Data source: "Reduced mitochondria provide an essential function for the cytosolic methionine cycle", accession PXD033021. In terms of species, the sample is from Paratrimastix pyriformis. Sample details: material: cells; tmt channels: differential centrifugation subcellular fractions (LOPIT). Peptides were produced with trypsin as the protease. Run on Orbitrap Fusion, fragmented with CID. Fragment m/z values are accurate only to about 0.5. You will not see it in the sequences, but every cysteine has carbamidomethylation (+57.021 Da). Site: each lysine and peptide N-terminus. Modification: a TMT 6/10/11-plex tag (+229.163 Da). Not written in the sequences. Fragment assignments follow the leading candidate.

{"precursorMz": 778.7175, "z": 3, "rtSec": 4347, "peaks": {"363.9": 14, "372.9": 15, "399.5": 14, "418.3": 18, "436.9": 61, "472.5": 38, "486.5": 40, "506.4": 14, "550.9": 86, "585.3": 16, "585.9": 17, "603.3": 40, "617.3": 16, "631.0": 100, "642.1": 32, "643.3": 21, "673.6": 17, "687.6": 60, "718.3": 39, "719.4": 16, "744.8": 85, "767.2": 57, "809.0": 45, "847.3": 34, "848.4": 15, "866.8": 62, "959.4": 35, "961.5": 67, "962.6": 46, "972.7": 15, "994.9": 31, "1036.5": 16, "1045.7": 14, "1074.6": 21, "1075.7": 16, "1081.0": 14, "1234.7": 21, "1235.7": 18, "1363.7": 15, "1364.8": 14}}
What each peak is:
  418.3 y4
  603.3 y6
  718.3 y7
  847.3 y8
  961.5 y9
  1074.6 y10
  1234.7 y11
  1363.7 y12
  506.4 b2
  372.9 b4^2
  436.9 b6^2
  486.5 b7^2
  550.9 b8^2
  631.0 b9^2
  687.6 b10^2
  744.8 b11^2
  809.0 b12^2
  866.8 b13^2
  959.4 b15^2
  994.9 b16^2
  1081.0 b18^2
  585.3 y6-H2O
  673.6 y12-H2O^2
  719.4 y7+i
  848.4 y8+i
  962.6 y9+i
  1075.7 y10+i
  1235.7 y11+i
  1364.8 y12+i
Shortlist:
* YIHTAGVECLNEDGQATAR	0.99
Mods: only the fixed ones | Formula: C95[13C]4H157N28[15N]O34S | Calculated mass: 2333.1273 Da | Precursor error: +1.4 ppm | Protein: Duf1000 Domain of Thioredoxin-Li 1 (PAPYR_4076, A0ABQ8UNG1) | Protein positions: 781-799 | Organism: Paratrimastix pyriformis | Neutral mass: 2333.131 Da